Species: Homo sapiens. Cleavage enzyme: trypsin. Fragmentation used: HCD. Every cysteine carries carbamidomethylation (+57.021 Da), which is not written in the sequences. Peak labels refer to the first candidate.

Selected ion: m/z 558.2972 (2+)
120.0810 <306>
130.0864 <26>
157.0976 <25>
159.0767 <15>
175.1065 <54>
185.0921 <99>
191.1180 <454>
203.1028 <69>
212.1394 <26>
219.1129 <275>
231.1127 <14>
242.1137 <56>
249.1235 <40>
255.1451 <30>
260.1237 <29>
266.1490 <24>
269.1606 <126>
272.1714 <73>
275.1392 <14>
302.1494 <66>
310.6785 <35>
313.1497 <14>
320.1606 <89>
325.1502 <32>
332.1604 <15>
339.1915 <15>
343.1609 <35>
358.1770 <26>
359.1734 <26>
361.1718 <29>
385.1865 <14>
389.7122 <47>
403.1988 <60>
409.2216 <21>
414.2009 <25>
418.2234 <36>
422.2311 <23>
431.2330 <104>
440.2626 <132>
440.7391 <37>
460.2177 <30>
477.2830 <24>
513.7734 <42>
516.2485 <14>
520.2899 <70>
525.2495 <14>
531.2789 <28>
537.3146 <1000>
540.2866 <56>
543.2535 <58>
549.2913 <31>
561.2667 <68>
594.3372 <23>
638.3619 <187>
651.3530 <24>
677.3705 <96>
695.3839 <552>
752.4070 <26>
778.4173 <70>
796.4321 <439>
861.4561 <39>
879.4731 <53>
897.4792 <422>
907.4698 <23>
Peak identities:
imm(F): 120.0810
int(TG): 159.0767
int(TT-CO): 175.1065
int(TT-H2O): 185.0921
a2: 191.1180
int(TT): 203.1028
b2: 219.1129
int(FT-H2O): 231.1127
int(TTG-H2O): 242.1137
int(FT): 249.1235
y2-NH3: 255.1451
int(TTG): 260.1237
int(PPA): 266.1490
y5^2: 269.1606
y2: 272.1714
b3-H2O: 302.1494
y6-H2O^2: 310.6785
b3: 320.1606
y7-H2O^2: 339.1915
int(TTGT): 361.1718
y8-H2O^2: 389.7122
b4-H2O: 403.1988
y4: 440.2626
b5-H2O: 460.2177
y10-H2O^2: 513.7734
y5-NH3: 520.2899
y5: 537.3146
p-H2O^2: 549.2913
b6-H2O: 561.2667
y6: 638.3619
y7-H2O: 677.3705
y7: 695.3839
y8-H2O: 778.4173
y8: 796.4321
y9-H2O: 879.4731
y9: 897.4792
Proposed peptide: AFTTGTPPAPR 99%
Molecular formula: C50H78N14O15
Explained intensity: 86%
Protein: Leucine-zipper-like transcriptional regulator 1 (LZTR1, Q8N653)
Protein positions: 108-118
Species: Homo sapiens
Observed mass: 1114.580 Da
Order not fixed by the main ion series: A1-F2, P8-A9, P10-R11